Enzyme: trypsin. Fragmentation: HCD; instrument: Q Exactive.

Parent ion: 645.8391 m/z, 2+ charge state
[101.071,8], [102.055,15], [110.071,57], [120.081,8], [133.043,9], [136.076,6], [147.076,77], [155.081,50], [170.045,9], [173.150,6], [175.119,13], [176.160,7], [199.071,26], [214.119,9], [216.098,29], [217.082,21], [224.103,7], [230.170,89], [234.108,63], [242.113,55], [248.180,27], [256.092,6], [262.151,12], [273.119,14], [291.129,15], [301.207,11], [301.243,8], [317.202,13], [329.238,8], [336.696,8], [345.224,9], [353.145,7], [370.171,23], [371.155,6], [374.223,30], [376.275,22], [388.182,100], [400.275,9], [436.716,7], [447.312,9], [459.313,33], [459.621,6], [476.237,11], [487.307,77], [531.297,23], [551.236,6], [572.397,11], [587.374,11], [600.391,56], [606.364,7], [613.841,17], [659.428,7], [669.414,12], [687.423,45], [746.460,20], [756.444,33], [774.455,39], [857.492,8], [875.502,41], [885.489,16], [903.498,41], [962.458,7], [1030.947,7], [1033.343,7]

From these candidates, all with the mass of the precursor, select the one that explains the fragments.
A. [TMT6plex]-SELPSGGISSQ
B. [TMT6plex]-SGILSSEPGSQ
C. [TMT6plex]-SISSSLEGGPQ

B
Matched b and y ions per candidate: 3 for A, 11 for B and 2 for C.

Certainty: 0.99
Fragment matches: imm Q (101.071), imm E (102.055), y1 (147.076), internal PG (155.081), y2-H2O (216.098), y2-NH3 (217.082), internal PGS-H2O (224.103), cleaved tag (230.170), y2 (234.108), internal PGS (242.113), y3-H2O (273.119), y3 (291.129), b1 (317.202), y4-H2O (370.171), y4-NH3 (371.155), b2 (374.223), y4 (388.182), a3 (459.313), b3 (487.307), a4 (572.397), b4 (600.391), a5 (659.428), b5-H2O (669.414), b5 (687.423), a6 (746.460), b6-H2O (756.444), b6 (774.455), a7 (875.502), b7-H2O (885.489), b7 (903.498)